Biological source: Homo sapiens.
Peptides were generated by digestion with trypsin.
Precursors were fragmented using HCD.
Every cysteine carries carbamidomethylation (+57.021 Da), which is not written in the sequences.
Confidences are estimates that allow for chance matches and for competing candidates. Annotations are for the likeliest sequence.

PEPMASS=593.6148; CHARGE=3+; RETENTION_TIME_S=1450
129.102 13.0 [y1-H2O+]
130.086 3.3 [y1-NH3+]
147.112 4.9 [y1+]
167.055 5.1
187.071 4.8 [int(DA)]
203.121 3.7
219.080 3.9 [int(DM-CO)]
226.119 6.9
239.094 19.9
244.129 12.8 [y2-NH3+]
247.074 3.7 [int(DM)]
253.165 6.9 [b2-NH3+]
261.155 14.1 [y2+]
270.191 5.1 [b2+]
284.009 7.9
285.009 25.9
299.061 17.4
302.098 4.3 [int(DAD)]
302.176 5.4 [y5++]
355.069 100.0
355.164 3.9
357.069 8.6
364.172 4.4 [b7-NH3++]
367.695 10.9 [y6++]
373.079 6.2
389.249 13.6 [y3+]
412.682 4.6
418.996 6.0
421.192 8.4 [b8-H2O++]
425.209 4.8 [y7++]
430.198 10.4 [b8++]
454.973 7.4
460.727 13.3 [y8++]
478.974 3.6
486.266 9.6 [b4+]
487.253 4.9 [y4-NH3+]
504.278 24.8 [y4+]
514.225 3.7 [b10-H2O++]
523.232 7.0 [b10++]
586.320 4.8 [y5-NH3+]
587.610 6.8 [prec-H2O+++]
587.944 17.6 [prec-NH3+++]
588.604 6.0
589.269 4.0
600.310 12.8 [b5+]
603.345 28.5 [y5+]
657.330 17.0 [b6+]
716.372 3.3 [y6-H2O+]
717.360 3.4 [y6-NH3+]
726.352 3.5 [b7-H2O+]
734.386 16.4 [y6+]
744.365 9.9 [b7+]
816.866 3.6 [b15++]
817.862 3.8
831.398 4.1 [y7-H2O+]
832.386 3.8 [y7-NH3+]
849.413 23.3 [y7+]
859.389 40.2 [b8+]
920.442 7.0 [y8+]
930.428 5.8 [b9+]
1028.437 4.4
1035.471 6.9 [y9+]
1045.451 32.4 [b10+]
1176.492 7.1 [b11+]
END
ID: LRSENGSDADMVDKNK
Confidence in the match: very high, 99%
Mods: none | Chemical formula: C70H119N23O29S | Matched intensity: 65% | Cleavages seen: 13 of 15 | Protein match: Zinc finger matrin-type protein 4 (ZMAT4, Q9H898) | Location: 60-75 | Protein's organism: Homo sapiens | Neutral mass: 1777.823 Da | Residues whose order the peaks leave open: L1-R2, S3-E4